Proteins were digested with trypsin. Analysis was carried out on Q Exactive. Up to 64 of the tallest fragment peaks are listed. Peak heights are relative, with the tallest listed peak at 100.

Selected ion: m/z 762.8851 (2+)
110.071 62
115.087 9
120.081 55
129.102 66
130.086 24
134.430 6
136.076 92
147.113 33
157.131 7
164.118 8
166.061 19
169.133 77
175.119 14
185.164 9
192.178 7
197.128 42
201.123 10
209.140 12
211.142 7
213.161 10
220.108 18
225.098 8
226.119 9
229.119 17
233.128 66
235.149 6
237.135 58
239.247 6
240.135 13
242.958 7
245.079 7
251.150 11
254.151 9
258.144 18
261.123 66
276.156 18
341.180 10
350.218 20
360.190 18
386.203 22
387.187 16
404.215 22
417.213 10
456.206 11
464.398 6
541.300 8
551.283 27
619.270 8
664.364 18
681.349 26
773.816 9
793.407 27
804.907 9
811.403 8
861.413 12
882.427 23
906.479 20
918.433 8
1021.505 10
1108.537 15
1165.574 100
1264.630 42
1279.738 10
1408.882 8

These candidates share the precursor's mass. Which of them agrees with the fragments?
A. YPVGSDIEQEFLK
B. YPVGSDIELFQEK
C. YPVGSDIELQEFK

Candidate B: YPVGSDIELFQEK.

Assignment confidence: 99%
Annotation: 1165.574 (y10); 136.076 (immonium Y); 169.133 (internal PV-CO); 129.102 (y1-H2O); 233.128 (a2); 261.123 (b2); 120.081 (immonium F); 1264.630 (y11); 197.128 (internal PV); 147.113 (y1); 793.407 (y6); 551.283 (y4); 681.349 (y12++); 130.086 (y1-NH3); 404.215 (y3); 386.203 (y3-H2O); 906.479 (y7); 664.364 (y5); 360.190 (b3); 258.144 (y2-H2O); 276.156 (y2); 229.119 (internal DI); 387.187 (y3-NH3); 1108.537 (y9); 861.413 (b8); 456.206 (internal PVGSD); 201.123 (internal DI-CO); 341.180 (internal PVGS); 1021.505 (y8); 417.213 (b4); 254.151 (internal PVG); 619.270 (b6)